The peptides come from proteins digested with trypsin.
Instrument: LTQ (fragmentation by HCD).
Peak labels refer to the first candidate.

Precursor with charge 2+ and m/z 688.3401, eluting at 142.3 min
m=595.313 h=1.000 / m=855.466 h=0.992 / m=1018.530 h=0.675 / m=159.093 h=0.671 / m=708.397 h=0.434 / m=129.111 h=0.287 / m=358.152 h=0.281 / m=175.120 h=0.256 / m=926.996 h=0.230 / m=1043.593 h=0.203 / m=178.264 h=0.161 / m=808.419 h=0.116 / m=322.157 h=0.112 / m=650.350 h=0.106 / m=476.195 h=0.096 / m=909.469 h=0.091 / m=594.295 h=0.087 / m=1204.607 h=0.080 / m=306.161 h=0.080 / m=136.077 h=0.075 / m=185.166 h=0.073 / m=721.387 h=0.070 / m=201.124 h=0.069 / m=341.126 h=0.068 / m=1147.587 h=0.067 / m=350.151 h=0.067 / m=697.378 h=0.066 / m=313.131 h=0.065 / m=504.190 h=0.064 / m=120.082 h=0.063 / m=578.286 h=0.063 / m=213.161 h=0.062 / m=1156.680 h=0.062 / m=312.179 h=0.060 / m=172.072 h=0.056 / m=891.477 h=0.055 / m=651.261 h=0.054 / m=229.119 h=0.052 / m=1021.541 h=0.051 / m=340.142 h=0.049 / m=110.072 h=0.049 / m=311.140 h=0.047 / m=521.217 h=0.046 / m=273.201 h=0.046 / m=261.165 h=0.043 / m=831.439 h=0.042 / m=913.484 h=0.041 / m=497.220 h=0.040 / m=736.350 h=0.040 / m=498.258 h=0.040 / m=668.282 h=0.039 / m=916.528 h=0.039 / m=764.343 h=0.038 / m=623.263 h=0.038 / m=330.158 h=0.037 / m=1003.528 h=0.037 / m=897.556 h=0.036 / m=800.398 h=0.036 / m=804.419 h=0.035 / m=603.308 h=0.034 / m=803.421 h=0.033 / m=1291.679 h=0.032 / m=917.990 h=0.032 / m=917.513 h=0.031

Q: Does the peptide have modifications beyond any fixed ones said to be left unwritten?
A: No modification to report.

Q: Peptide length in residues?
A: Residue count: 10.

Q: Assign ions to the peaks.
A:
175.120 → y1
312.179 → y2
498.258 → y3
595.313 → y4
708.397 → y5
855.466 → y6
1018.530 → y7
1204.607 → y8
172.072 → b2
358.152 → b3
521.217 → b4
668.282 → b5
578.286 → y4-NH3
594.295 → y8-NH3 2+
340.142 → b3-H2O
341.126 → b3-NH3
504.190 → b4-NH3
651.261 → b5-NH3
764.343 → b6-NH3
330.158 → a3
311.140 → YF internal
322.157 → WY-CO internal
350.151 → WY internal
497.220 → WYF internal
110.072 → imm(H)
120.082 → imm(F)
136.077 → imm(Y)
159.093 → imm(W)

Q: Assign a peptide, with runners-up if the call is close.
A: GNWYFLPWHR, probability 99%

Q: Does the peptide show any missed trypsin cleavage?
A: Zero.